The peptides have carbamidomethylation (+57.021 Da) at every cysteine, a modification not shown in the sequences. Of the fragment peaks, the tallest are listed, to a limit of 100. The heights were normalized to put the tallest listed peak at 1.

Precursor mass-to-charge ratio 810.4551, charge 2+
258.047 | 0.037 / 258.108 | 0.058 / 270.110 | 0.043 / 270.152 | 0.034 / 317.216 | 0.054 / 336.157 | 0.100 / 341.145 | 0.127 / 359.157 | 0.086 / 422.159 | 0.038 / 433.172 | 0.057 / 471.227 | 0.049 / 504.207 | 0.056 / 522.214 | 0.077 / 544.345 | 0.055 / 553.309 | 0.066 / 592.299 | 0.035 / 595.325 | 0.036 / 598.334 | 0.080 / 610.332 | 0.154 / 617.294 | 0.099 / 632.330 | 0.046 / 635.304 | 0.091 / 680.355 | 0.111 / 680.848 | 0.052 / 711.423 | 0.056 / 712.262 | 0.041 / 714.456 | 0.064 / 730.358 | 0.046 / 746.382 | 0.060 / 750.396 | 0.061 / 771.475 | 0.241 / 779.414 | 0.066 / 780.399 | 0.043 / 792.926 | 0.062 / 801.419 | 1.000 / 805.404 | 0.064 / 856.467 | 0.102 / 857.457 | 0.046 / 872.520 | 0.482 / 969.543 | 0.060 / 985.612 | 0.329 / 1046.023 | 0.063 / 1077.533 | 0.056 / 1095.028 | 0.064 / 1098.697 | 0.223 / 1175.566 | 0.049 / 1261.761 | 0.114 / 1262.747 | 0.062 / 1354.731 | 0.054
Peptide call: ADATYLITGGLGGLGLK, probability 99%
PTMs: none; Elemental formula: C73H122N18O23; Calculated mass: 1618.8930 Da; Intensity explained: 44%; Bonds covered: 9 of 16; From protein: Polyketide synthase (MXAN_4528, Q1D3S7); Protein positions: 1457-1473; Species: Myxococcus xanthus
Interpreted peaks:
y10 872.520
y11 985.612
y9 771.475
y12 1098.697
b4-H2O 341.145
y13 1261.761
internal-ATY 336.157
b6-H2O 617.294
b6 635.304
b4 359.157
b5 522.214
y8 714.456
b3 258.108
b5-H2O 504.207
y6 544.345
y3 317.216

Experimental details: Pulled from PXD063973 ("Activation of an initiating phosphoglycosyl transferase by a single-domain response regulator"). The origin of the sample is Myxococcus xanthus DK 1622. The sample: strain: DK1622 background; material: cells. The proteins had been digested by trypsin. Instrument used: Orbitrap Exploris 480. Fragmentation used: HCD.